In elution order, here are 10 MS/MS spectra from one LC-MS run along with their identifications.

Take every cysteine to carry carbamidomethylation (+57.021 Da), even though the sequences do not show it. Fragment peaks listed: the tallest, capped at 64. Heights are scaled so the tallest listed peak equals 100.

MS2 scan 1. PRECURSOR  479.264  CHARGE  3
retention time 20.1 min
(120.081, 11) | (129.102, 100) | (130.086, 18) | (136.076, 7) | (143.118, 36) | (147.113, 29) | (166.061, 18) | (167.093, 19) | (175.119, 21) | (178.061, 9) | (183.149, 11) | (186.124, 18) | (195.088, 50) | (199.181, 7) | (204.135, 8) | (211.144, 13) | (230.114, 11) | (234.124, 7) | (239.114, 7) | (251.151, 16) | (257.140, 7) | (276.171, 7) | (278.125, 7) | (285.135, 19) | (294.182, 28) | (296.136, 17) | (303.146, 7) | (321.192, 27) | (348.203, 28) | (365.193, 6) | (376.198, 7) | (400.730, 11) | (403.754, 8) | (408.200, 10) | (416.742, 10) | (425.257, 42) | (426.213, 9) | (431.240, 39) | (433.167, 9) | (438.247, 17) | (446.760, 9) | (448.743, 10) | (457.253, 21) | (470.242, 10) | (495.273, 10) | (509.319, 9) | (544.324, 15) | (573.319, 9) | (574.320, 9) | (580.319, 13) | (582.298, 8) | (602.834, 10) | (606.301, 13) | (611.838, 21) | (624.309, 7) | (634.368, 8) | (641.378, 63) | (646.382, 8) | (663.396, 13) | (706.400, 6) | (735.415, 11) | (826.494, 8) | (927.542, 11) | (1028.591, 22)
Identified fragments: 147.113 y1, 294.182 y2, 431.240 y3, 544.324 y4, 641.378 y5, 321.192 y5^2, 826.494 y7, 927.542 y8, 1028.591 y9, 611.838 y11^2, 408.200 b4, 129.102 y1-18, 130.086 y1-17, 276.171 y2-18, 574.320 y10-18^2, 602.834 y11-18^2, 186.124 a2, 278.125 internal-GHT-18, 296.136 internal-GHT, 348.203 internal-PLH, 495.273 internal-PLHF, 120.081 F immonium
Sequence: [Carbamyl]-GIGHTTGKPLHFK, 0.99
Formula: C65H102N20O17 | Calculated mass: 1434.7732 Da | From protein: Peptidyl-prolyl cis-trans isomerase D (PPID, Q08752) | Taxon: Homo sapiens

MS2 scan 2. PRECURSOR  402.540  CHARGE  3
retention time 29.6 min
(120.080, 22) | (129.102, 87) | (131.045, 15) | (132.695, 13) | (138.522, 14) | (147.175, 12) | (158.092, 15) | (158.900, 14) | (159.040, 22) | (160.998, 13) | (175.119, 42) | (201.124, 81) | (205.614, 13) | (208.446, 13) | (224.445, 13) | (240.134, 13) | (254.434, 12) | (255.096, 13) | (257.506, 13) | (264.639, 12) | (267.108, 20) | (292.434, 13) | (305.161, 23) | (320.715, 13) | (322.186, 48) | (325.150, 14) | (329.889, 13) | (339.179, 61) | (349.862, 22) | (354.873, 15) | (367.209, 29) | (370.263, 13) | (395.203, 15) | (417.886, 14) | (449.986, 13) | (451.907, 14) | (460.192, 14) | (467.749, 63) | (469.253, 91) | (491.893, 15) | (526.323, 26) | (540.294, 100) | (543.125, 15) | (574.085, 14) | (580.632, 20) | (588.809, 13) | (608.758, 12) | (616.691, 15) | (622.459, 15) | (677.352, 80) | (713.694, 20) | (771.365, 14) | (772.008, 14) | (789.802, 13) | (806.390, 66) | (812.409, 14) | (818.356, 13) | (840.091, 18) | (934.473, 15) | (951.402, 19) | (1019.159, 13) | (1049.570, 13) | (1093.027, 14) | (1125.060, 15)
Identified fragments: 175.119 y1, 322.186 y2, 469.253 y3, 540.294 y4, 677.352 y5, 339.179 y5^2, 806.390 y6, 467.749 y7^2, 349.862 y8^3, 159.040 b1, 158.092 y1-17, 305.161 y2-17, 325.150 b5-17^2, 131.045 a1, 267.108 internal-EH, 395.203 internal-KEH, 120.080 F immonium
Sequence: [Carbamyl]-DIKEHAFFR, 0.99
Formula: C55H80N16O15 | Calculated mass: 1204.5989 Da | From protein: Protein kinase C beta type (PRKCB, P05771) | Taxon: Homo sapiens

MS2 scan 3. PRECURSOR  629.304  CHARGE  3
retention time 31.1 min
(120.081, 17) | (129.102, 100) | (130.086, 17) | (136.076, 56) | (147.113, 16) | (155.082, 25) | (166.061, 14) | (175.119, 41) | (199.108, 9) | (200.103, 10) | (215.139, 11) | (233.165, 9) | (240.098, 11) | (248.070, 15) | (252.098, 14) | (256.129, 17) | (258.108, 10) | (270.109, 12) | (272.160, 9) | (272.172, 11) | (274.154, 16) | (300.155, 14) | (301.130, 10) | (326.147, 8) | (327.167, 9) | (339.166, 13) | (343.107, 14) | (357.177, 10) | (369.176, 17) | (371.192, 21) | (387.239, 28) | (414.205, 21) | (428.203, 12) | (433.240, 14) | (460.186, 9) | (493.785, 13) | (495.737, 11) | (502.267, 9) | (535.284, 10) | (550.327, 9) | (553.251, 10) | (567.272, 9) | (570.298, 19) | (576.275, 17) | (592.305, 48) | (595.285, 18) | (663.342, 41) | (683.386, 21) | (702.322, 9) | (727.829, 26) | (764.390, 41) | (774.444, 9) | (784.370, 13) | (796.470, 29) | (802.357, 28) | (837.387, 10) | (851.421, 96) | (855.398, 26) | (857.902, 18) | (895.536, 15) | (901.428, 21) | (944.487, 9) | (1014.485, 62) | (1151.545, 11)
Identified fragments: 175.119 y1, 535.284 y5, 592.305 y6, 663.342 y7, 764.390 y8, 851.421 y9, 1014.485 y10, 1151.545 y11, 576.275 y11^2, 727.829 y14^2, 784.370 y15^2, 857.902 y16^2, 567.272 y11-18^2, 855.398 b7-17, 428.203 b7-17^2, 553.251 b9-17^2, 301.130 internal-HY, 326.147 internal-TSH, 120.081 F immonium, 136.076 Y immonium
Sequence: [Carbamyl]-KFLDTSHYSTAGSSSVR, 0.99
Formula: C80H124N24O29 | Calculated mass: 1884.8966 Da | From protein: Exocyst complex component 4 (EXOC4, Q96A65) | Taxon: Homo sapiens

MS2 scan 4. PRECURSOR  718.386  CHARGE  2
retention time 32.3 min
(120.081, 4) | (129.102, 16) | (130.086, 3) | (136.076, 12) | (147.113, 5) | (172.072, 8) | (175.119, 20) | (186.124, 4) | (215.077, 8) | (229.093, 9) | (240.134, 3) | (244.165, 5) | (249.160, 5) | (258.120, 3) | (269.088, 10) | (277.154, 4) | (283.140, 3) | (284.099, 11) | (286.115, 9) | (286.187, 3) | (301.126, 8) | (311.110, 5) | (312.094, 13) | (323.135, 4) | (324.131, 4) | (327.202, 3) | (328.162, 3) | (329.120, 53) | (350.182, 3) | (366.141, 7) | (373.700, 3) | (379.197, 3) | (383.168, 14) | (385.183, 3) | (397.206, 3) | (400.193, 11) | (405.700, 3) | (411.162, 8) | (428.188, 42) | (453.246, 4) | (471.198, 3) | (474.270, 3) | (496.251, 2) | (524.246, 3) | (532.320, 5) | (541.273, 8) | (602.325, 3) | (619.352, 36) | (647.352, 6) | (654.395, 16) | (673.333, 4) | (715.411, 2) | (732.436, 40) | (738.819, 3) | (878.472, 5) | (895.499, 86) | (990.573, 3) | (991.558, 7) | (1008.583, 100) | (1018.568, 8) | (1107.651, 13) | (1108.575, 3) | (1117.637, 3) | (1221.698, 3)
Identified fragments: 175.119 y1, 532.320 y4, 619.352 y5, 732.436 y6, 895.499 y7, 1008.583 y8, 1107.651 y9, 1221.698 y10, 215.077 b2, 329.120 b3, 428.188 b4, 541.273 b5, 286.187 y2-17, 602.325 y5-17, 715.411 y6-17, 878.472 y7-17, 990.573 y8-18, 991.558 y8-17, 311.110 b3-18, 312.094 b3-17, 411.162 b4-17, 524.246 b5-17, 301.126 a3, 400.193 a4, 229.093 internal-NN, 249.160 internal-LY-28, 277.154 internal-LY, 327.202 internal-NVL, 328.162 internal-NNV, 136.076 Y immonium
Sequence: [Carbamyl]-GNNVLYISTQKR, 0.99
Formula: C61H102N20O20 | Calculated mass: 1434.7579 Da | From protein: U6 snRNA-associated Sm-like protein LSm6 (LSM6, P62312) | Taxon: Homo sapiens

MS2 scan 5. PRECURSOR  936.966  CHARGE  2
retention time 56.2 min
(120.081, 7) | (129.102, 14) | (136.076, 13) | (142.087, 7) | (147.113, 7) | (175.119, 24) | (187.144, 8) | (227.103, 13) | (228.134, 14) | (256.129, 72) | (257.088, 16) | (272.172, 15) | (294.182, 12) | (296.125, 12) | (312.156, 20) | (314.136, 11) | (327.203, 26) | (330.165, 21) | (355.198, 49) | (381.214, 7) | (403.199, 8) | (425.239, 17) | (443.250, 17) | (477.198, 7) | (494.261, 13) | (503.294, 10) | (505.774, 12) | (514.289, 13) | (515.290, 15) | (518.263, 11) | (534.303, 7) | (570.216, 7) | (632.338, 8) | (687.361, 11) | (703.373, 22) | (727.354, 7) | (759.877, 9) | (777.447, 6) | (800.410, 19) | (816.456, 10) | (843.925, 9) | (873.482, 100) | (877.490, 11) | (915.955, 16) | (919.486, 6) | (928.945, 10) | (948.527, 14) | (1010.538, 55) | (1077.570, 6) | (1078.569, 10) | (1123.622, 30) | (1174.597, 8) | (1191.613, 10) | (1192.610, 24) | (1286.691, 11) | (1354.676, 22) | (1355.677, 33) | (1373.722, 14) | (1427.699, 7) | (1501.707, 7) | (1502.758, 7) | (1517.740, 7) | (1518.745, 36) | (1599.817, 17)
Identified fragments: 175.119 y1, 503.294 y4, 632.338 y5, 703.373 y6, 816.456 y7, 873.482 y8, 1010.538 y9, 505.774 y9^2, 1123.622 y10, 1286.691 y11, 1373.722 y12, 687.361 y12^2, 1502.758 y13, 1599.817 y14, 800.410 y14^2, 843.925 y15^2, 296.125 internal-SPE-18, 314.136 internal-SPE, 477.198 internal-PESY, 136.076 Y immonium
Sequence: [Acetyl]-GSSPESYIHGIAESQLR, 0.90
Formula: C80H125N23O29 | Calculated mass: 1871.9014 Da | From protein: Dedicator of cytokinesis protein 11 (DOCK11, Q5JSL3) | Taxon: Homo sapiens

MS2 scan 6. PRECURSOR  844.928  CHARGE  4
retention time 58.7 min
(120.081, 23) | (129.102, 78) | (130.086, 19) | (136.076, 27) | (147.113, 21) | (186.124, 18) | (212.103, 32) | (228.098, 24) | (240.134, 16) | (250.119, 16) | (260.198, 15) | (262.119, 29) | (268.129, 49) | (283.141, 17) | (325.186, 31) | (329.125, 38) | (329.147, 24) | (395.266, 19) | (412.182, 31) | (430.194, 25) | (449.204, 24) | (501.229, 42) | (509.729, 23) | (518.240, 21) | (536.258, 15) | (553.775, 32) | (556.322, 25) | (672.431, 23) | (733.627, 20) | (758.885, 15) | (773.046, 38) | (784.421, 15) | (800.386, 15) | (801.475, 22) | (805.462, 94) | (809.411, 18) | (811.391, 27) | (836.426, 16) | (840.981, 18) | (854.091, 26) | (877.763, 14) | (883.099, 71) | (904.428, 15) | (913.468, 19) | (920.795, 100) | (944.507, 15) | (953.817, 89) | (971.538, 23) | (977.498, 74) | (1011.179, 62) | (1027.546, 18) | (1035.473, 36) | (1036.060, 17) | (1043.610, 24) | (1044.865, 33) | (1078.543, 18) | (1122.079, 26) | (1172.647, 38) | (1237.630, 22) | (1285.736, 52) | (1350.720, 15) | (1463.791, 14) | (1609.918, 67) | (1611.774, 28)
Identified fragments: 556.322 y5, 800.386 y7, 773.046 y19^3, 811.391 y20^3, 854.091 y21^3, 883.099 y22^3, 920.795 y23^3, 953.817 y24^3, 977.498 y25^3, 1011.179 y26^3, 1044.865 y27^3, 1078.543 y28^3, 518.240 b5, 283.141 internal-GQP, 120.081 F immonium
Sequence: [Acetyl]-TTTTAVISKDFTEDRIWLNGREEDVGQPR, 0.90
Formula: C145H230N42O51 | Calculated mass: 3375.6695 Da | From protein: Diphosphomevalonate decarboxylase (MVD, P53602) | Taxon: Homo sapiens

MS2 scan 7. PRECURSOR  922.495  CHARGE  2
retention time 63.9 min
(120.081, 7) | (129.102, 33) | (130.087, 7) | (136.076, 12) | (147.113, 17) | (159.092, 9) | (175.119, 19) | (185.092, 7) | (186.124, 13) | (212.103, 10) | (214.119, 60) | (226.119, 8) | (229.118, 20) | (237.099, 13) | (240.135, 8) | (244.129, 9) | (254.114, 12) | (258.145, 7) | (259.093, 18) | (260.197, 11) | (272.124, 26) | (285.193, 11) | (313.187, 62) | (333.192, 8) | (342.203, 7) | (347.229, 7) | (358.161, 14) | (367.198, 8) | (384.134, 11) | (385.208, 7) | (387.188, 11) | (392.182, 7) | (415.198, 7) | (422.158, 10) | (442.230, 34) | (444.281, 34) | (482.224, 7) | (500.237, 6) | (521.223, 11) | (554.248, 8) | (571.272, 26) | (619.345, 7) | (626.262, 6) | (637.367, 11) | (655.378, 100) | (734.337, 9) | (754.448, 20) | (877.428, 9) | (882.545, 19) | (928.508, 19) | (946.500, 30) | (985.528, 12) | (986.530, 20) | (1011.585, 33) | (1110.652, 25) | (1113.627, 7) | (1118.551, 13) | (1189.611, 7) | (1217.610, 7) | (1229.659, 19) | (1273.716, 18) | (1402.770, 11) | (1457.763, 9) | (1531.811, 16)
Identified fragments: 147.113 y1, 260.197 y2, 347.229 y3, 444.281 y4, 655.378 y6, 754.448 y7, 882.545 y8, 1011.585 y9, 1110.652 y10, 1273.716 y11, 637.367 y11^2, 1402.770 y12, 1531.811 y13, 214.119 b2, 313.187 b3, 442.230 b4, 571.272 b5, 734.337 b6, 1189.611 b10, 129.102 y1-18, 130.087 y1-17, 186.124 a2, 285.193 a3, 185.092 internal-PS, 212.103 internal-PN, 229.118 internal-VE, 240.135 internal-EK-18, 258.145 internal-EK, 259.093 internal-EE, 342.203 internal-LVE, 358.161 internal-VEE, 392.182 internal-EYV, 422.158 internal-EEY, 521.223 internal-VEEY, 136.076 Y immonium
Sequence: [Carbamyl]-GLVEEYVEKVPNPSLK, 0.99
Formula: C83H134N20O27 | Calculated mass: 1842.9727 Da | From protein: Mapk-regulated corepressor-interacting protein 1 (MCRIP1, C9JLW8) | Taxon: Homo sapiens

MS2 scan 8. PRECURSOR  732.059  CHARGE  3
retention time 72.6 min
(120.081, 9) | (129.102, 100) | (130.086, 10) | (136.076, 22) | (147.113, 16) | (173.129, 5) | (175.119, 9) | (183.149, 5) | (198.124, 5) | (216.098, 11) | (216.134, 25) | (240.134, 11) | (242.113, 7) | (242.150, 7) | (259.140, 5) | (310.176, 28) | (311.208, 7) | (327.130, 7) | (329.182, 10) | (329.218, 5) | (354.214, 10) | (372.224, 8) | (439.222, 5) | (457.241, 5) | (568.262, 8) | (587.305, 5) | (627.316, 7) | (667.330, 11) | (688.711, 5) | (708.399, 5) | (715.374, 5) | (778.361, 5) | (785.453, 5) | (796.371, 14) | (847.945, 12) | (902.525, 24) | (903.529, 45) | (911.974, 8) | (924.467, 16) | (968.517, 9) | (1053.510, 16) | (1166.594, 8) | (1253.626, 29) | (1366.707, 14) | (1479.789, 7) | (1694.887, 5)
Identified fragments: 147.113 y1, 310.176 y2, 439.222 y3, 568.262 y4, 667.330 y5, 796.371 y6, 924.467 y7, 1053.510 y8, 1166.594 y9, 1253.626 y10, 627.316 y10^2, 1366.707 y11, 1479.789 y12, 1694.887 y14, 847.945 y14^2, 911.974 y15^2, 968.517 y16^2, 688.711 y17^3, 259.140 b2, 372.224 b3, 715.374 b6, 129.102 y1-18, 130.086 y1-17, 778.361 y6-18, 242.113 b2-17, 354.214 b3-18, 216.098 internal-QS, 242.150 internal-LQ, 329.182 internal-LQS, 457.241 internal-LQSQ, 136.076 Y immonium
Sequence: [Carbamyl]-SKLQSQLLSLEKEVEEYK, 0.99
Formula: C96H160N24O34 | Calculated mass: 2193.1529 Da | From protein: Dynamin-2 (DNM2, P50570) | Taxon: Homo sapiens

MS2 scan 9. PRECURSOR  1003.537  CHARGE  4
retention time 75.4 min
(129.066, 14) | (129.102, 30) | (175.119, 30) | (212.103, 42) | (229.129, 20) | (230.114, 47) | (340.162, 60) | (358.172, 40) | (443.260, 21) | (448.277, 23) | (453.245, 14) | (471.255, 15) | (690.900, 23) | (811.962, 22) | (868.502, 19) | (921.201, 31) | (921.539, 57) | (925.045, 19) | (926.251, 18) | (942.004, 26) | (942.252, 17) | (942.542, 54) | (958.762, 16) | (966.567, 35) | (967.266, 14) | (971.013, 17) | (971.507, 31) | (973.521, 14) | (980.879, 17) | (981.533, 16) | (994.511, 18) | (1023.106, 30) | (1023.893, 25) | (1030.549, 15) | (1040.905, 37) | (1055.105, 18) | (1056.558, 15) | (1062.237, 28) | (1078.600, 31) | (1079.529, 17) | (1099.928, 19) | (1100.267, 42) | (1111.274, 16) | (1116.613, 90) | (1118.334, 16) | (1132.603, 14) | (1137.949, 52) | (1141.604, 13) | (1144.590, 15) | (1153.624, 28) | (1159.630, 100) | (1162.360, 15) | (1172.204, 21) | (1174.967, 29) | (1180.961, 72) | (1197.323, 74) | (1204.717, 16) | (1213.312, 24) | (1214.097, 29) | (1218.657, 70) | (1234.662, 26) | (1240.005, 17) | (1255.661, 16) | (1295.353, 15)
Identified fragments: 175.119 y1, 448.277 y7^2, 690.900 y12^2, 811.962 y14^2, 868.502 y15^2, 925.045 y16^2, 1055.105 y18^2, 942.542 y24^3, 980.879 y25^3, 1023.893 y26^3, 1062.237 y27^3, 1099.928 y28^3, 1137.949 y29^3, 1180.961 y30^3, 1218.657 y31^3, 129.066 b2, 230.114 b3, 358.172 b4, 471.255 b5, 1023.106 y18-64^2, 212.103 b3-18, 340.162 b4-18, 453.245 b5-18, 443.260 a5, 1100.267 y28^3+i
Sequence: AGTQIENIDEDFRDGLKLM[Oxidation]LLLEVISGERLPKPER, 0.99
Formula: C175H292N48O57S | Calculated mass: 4010.1147 Da | From protein: Alpha-actinin-4 (ACTN4, O43707) | Taxon: Homo sapiens

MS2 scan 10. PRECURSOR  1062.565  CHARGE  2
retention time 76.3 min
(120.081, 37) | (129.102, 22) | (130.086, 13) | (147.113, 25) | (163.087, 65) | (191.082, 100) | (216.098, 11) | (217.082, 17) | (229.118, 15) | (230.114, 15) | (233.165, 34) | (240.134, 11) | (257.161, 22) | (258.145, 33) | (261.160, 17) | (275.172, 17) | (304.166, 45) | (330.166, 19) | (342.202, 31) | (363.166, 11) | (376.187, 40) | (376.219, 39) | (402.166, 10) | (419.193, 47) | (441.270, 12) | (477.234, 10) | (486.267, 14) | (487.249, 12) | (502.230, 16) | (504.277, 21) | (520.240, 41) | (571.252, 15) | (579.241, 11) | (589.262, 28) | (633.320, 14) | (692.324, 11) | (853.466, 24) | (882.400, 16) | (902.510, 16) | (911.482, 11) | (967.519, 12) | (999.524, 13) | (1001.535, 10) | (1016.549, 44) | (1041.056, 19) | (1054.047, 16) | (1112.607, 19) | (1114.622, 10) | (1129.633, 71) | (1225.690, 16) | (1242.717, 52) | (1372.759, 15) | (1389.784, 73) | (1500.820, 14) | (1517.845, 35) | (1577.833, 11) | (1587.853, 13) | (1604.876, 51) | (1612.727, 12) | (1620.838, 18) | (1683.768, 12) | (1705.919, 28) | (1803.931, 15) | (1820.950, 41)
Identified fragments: 147.113 y1, 275.172 y2, 376.219 y3, 504.277 y4, 633.320 y5, 902.510 y7, 1016.549 y8, 1129.633 y9, 1242.717 y10, 1389.784 y11, 1517.845 y12, 1604.876 y13, 1705.919 y14, 853.466 y14^2, 1820.950 y15, 967.519 y16^2, 191.082 b1, 304.166 b2, 419.193 b3, 520.240 b4, 882.400 b7, 1620.838 b13, 129.102 y1-18, 130.086 y1-17, 257.161 y2-18, 258.145 y2-17, 486.267 y4-18, 487.249 y4-17, 999.524 y8-17, 1112.607 y9-17, 1225.690 y10-17, 1372.759 y11-17, 1500.820 y12-17, 1587.853 y13-17, 1803.931 y15-17, 502.230 b4-18, 589.262 b5-18, 163.087 a1, 1054.047 prec-17^2, 216.098 internal-SQ, 217.082 internal-DT, 229.118 internal-ID, 230.114 internal-QT, 233.165 internal-FI-28, 261.160 internal-FI, 330.166 internal-IDT, 363.166 internal-SQF, 120.081 F immonium
Sequence: [Carbamyl]-FIDTSQFILNRLEQTQK, 0.90
Formula: C94H150N26O30 | Calculated mass: 2123.1011 Da | From protein: Mitochondrial import inner membrane translocase subunit Tim8 A (TIMM8A, O60220) | Taxon: Homo sapiens

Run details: Species: Homo sapiens. Sample conditions: clinical group: histologically normal; time: adult; material: natural killer cells; extract: basic reversed-phase peptide fractionation; method: basic reversed-phase fractionation, LTQ Orbitrap Elite; fraction: 09. For digestion, trypsin was used. MS/MS fragmentation: HCD.